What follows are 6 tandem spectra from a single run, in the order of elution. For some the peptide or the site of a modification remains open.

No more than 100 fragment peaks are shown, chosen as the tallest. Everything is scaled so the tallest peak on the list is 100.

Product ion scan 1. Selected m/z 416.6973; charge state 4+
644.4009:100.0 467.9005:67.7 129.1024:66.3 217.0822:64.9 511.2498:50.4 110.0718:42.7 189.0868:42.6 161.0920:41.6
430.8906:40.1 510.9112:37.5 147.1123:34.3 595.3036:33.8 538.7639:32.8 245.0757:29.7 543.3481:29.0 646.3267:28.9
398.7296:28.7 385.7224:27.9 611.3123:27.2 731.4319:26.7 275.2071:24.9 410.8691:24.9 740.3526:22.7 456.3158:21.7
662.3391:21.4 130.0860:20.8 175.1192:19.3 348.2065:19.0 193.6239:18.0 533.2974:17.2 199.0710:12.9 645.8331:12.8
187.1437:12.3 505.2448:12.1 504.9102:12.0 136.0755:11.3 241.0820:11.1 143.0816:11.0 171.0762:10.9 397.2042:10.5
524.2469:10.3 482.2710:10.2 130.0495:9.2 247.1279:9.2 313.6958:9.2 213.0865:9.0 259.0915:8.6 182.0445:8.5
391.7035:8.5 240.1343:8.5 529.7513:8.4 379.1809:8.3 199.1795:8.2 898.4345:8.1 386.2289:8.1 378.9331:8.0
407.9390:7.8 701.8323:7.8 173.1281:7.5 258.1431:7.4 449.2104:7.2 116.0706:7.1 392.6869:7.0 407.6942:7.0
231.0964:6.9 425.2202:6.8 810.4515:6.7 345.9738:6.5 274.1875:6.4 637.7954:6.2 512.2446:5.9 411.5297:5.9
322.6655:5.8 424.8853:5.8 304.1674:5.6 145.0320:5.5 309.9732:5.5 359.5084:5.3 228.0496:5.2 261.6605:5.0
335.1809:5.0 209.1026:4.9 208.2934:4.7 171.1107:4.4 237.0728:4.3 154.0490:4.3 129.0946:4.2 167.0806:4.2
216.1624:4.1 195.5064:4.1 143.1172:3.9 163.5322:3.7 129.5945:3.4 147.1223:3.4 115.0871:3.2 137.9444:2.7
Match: N[Deamidated]EETLREEEEEKK
Posterior probability: 99%
Runners-up: none in contention
Modified residues: deamidation on N1; Calculated mass: 1662.7584 Da; Precursor mass error: +1.0 ppm; Protein: Small ribosomal subunit protein mS25 (MRPS25, P82663); Observed mass: 1662.760 Da; Order not fixed by the main ion series: N1-E2, R6-E8
Peak identities:
y1-H2O 129.1024
a2 217.0822
y10³⁺ 430.8906
y1 147.1123
y9²⁺ 595.3036
y8²⁺ 538.7639
b2 245.0757
y2 275.2071
y5 662.3391
y1-NH3 130.0860
y3-H2O²⁺ 193.6239
y4 533.2974
y10²⁺ 645.8331
y9³⁺ 397.2042
y8-H2O²⁺ 529.7513
y11-NH3²⁺ 701.8323
y4-H2O²⁺ 258.1431
y5-H2O²⁺ 322.6655
y8³⁺ 359.5084
b2-NH3 228.0496
y2-NH3²⁺ 129.5945

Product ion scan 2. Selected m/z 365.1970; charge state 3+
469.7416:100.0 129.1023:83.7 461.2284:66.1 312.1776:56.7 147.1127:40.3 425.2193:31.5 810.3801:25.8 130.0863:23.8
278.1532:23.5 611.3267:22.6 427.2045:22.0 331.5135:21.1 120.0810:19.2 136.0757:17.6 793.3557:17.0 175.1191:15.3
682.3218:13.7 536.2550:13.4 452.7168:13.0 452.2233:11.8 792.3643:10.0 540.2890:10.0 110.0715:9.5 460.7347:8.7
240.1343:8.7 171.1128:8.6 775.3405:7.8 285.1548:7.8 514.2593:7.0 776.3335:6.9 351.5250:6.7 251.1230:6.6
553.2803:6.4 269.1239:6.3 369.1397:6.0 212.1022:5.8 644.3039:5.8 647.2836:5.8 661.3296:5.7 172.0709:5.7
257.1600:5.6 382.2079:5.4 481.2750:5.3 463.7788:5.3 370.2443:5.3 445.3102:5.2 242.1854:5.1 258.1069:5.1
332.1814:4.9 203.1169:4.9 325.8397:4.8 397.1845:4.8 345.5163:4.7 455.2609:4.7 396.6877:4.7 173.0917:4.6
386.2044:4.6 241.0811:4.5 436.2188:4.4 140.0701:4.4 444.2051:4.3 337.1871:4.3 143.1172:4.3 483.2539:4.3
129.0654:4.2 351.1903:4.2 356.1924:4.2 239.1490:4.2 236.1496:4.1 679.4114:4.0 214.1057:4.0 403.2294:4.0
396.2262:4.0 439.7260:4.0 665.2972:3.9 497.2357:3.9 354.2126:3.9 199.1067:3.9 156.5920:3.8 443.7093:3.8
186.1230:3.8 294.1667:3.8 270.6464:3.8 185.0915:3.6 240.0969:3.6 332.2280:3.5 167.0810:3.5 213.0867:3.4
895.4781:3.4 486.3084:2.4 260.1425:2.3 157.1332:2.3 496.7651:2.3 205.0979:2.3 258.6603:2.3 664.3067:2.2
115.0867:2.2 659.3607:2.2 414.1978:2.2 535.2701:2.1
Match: [Acetyl]-IKQEQFMK
Posterior probability: 99%
Runners-up: none in contention
Modified residues: acetylation on the N-terminus; Calculated mass: 1092.5638 Da; Precursor mass error: +4.9 ppm; Protein: Small ribosomal subunit protein uS15m (MRPS15, P82914); Observed mass: 1092.569 Da; Order not fixed by the main ion series: none
Peak identities:
y7²⁺ 469.7416
y1-H2O 129.1023
y7-NH3²⁺ 461.2284
y1 147.1127
y3 425.2193
y6 810.3801
y1-NH3 130.0863
y2 278.1532
imm. F 120.0810
y6-NH3 793.3557
y5 682.3218
y4-NH3 536.2550
y6-H2O 792.3643
y7-H2O²⁺ 460.7347
internal KQEQ 514.2593
y4 553.2803
internal KQ 257.1600
internal QE 258.1069
y6-NH3²⁺ 397.1845
y6-H2O²⁺ 396.6877
internal KQE 386.2044
y5-NH3 665.2972
internal QE-H2O 240.0969
y2-H2O 260.1425
y5-H2O 664.3067
y4-H2O 535.2701

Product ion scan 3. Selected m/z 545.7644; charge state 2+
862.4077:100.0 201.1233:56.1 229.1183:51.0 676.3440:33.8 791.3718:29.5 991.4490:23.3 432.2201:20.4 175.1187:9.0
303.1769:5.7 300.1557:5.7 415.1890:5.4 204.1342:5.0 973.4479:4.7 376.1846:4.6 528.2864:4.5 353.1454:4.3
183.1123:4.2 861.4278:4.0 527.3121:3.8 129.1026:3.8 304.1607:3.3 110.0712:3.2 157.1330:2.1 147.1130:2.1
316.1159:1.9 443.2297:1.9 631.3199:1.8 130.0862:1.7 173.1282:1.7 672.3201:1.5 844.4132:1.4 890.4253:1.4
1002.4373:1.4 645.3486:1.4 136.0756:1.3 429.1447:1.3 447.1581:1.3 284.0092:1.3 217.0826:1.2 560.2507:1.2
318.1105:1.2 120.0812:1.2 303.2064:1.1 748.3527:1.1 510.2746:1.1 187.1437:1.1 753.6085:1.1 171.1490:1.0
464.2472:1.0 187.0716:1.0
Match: VEADMIQ[Deamidated]QR
Posterior probability: 70%
Runners-up: VEADMIQQ[Deamidated]R [30%]
These differ only in where the modification sits.
Protein: Small ribosomal subunit protein uS5m (MRPS5, P82675); Observed mass: 1089.514 Da
Peak identities, taking the likeliest candidate:
y7 862.4077
a2 201.1233
b2 229.1183
y5 676.3440
y6 791.3718
y8 991.4490
y3 432.2201
y1 175.1187
y2 303.1769
b3 300.1557
y8-H2O 973.4479
internal EAD 316.1159
internal ADM 318.1105
internal AD 187.0716

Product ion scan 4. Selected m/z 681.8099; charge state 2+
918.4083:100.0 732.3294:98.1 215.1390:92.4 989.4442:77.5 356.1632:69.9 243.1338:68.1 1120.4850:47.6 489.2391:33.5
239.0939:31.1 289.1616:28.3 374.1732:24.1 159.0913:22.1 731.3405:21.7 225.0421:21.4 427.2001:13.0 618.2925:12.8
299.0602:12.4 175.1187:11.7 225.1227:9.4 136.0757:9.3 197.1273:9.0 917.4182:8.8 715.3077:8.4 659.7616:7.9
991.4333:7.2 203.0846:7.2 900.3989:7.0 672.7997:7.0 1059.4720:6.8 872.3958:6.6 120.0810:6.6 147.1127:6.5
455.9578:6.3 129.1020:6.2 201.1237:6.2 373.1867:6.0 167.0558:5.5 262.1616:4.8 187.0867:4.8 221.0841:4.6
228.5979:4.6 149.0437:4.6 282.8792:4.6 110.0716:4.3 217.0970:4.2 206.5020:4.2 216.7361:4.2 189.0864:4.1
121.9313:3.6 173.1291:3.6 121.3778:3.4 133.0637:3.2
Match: ELMAWNQ[Deamidated]AENR
Posterior probability: 95%
Runners-up: none in contention
Modified residues: deamidation on Q7; Calculated mass: 1361.6034 Da; Precursor mass error: +1.4 ppm; Protein: Small ribosomal subunit protein mS26 (MRPS26, Q9BYN8); Observed mass: 1361.605 Da; Order not fixed by the main ion series: E1-L2, N6-Q7, A8-E9
Peak identities:
y7 918.4083
y6 732.3294
a2 215.1390
y8 989.4442
b3-H2O 356.1632
b2 243.1338
y9 1120.4850
y4 489.2391
y2 289.1616
b3 374.1732
imm. W 159.0913
b4-H2O 427.2001
y1 175.1187
b2-H2O 225.1227
y6-NH3 715.3077
internal MA 203.0846
y7-H2O 900.3989
precursor-H2O²⁺ 672.7997

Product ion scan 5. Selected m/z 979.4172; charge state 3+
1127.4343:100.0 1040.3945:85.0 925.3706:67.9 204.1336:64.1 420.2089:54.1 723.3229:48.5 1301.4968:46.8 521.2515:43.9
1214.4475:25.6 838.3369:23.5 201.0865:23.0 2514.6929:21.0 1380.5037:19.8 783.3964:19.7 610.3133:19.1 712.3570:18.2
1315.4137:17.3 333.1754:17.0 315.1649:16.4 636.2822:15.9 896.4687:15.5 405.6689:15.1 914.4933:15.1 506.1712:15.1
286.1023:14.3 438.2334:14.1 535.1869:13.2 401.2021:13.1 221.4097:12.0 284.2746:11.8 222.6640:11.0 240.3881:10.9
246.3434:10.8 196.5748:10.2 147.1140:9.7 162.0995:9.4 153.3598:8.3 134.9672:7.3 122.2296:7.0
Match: EALSNLTALTSDSDTDSSSDSDSDTSEGK with an M+1 precursor
Posterior probability: 90%
Runners-up: none in contention
Modified residues: none; Calculated mass: 2934.2222 Da; Protein: Small ribosomal subunit protein mS39 (PTCD3, Q96EY7); Observed mass: 2935.230 Da (M+1 peak); Order not fixed by the main ion series: E1-A2, L3-S4, N5-D16
Peak identities:
y11 1127.4343
y10 1040.3945
y9 925.3706
y2 204.1336
y4 420.2089
y7 723.3229
y13 1301.4968
y5 521.2515
y12 1214.4475
y8 838.3369
b2 201.0865
b8-NH3 783.3964
b6-H2O 610.3133
b7-NH3 712.3570
y3 333.1754
y3-H2O 315.1649
y6 636.2822
b9-NH3 896.4687
b4 401.2021
y1 147.1140

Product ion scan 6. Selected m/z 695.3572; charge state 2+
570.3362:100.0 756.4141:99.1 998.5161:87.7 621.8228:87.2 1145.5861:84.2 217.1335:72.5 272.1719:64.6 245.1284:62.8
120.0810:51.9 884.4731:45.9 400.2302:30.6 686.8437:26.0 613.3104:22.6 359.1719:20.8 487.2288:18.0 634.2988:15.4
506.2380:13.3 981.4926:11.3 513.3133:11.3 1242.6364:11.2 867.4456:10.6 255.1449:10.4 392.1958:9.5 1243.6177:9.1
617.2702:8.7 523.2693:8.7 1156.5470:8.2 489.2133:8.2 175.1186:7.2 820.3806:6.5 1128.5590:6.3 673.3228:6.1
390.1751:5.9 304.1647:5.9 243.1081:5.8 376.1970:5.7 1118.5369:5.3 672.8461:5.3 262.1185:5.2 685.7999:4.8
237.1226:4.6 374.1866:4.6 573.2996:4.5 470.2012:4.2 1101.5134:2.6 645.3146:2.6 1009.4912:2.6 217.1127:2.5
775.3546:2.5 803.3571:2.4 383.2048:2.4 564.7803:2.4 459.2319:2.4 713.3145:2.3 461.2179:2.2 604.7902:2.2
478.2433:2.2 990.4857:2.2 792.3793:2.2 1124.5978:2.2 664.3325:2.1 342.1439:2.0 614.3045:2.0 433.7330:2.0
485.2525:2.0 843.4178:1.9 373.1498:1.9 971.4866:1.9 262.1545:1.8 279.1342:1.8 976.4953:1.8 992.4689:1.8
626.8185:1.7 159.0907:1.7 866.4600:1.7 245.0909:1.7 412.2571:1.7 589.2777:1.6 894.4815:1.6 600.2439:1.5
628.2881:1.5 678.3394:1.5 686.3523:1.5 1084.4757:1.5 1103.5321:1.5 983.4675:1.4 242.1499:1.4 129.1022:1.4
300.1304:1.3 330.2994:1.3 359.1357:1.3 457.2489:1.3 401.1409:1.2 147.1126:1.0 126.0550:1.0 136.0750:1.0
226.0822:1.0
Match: FPFNQWGLQPR
Posterior probability: 99%
Runners-up: none in contention
Modified residues: none; Calculated mass: 1388.6990 Da; Precursor mass error: +0.6 ppm; Protein: Small ribosomal subunit protein uS15m (MRPS15, P82914); Observed mass: 1388.700 Da; Order not fixed by the main ion series: none
Peak identities:
y5 570.3362
y6 756.4141
y8 998.5161
y10²⁺ 621.8228
y9 1145.5861
a2 217.1335
y2 272.1719
b2 245.1284
imm. F 120.0810
y7 884.4731
y3 400.2302
precursor-NH3²⁺ 686.8437
y10-NH3²⁺ 613.3104
internal PFN 359.1719
internal PFNQ 487.2288
b5 634.2988
b4 506.2380
y8-NH3 981.4926
y4 513.3133
y10 1242.6364
y7-NH3 867.4456
y2-NH3 255.1449
b3 392.1958
b5-NH3 617.2702
b4-NH3 489.2133
y1 175.1186
b6 820.3806
y9-NH3 1128.5590
internal FNQ 390.1751
internal NQ 243.1081
b9 1118.5369
internal FN 262.1185
b3-H2O 374.1866
y9²⁺ 573.2996
b9-NH3 1101.5134
b6-NH3 803.3571
y3-NH3 383.2048
y9-NH3²⁺ 564.7803
a4 478.2433
b8 990.4857
a6 792.3793
internal QWGL 485.2525
imm. W 159.0907
precursor-H2O²⁺ 686.3523
internal LQ 242.1499

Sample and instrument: This one is from Homo sapiens. Digestion was done with trypsin. Method used for fragmentation: HCD.